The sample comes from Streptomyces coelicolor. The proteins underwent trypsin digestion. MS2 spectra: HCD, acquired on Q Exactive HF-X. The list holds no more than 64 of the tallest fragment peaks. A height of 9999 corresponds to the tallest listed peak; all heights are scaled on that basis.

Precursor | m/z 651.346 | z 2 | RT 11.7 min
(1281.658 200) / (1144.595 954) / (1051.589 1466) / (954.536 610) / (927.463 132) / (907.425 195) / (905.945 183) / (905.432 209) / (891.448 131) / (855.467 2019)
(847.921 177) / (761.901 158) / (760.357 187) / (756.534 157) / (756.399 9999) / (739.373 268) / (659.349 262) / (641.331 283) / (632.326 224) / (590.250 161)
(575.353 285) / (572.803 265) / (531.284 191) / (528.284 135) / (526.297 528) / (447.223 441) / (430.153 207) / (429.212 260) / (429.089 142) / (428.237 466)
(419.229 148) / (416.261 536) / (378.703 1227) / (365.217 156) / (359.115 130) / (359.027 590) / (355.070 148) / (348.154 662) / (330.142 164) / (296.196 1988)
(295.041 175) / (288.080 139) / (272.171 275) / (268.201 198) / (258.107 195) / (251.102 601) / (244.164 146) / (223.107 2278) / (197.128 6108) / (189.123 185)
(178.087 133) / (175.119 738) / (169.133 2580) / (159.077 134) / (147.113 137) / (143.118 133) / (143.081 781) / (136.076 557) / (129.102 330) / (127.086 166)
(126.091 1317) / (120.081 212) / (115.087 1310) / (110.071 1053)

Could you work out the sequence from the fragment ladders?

The neutral mass of the precursor (m/z 651.346, 2+) is 1300.677 Da.

Series: y; read from: C-terminus; start: water plus a proton (19.018):
y1 175.119: +156.101 = R
y3 416.261: +241.142 = possibly L/I + Q
y4 531.284: +115.023 = D
y5 659.349: +128.065 = Q
y6 756.399: +97.050 = P
y7 855.467: +99.068 = V
y8 954.536: +99.069 = V
y9 1051.589: +97.053 = P
Last y ion to whole peptide (MH+): 250.10 = possibly S + Y

b series, N-terminal residue first, counted from a proton (1.007):
b2 251.102: +250.095 = possibly S + Y
b3 348.154: +97.052 = P
b4 447.223: +99.069 = V

Putting the steps together: <gap 250.095>PVVPQD<gap 241.142>R. This is not a full sequence.

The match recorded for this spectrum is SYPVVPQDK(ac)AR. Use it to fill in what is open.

250.095: SY, 250.095 by calculation
241.142: K(ac)A, 241.143 by calculation
Peptide mass: 1300.678 Da (calculated).

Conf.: very strong
Fragment matches:
  126.091 Imm-K(ac)-NH3
  136.076 Imm-Y
  143.118 Imm-K(ac)
  169.133 internal PV-CO
  175.119 y1
  197.128 internal PV
  223.107 a2
  251.102 b2
  296.196 internal PVV
  330.142 b3-H2O
  348.154 b3
  378.703 y6^2+
  416.261 y3
  419.229 y7-H2O^2+
  428.237 y7^2+
  429.212 b4-H2O
  447.223 b4
  526.297 y9^2+
  528.284 b5-H2O
  531.284 y4
  641.331 y5-H2O
  659.349 y5
  739.373 y6-NH3
  756.399 y6
  855.467 y7
  954.536 y8
  1051.589 y9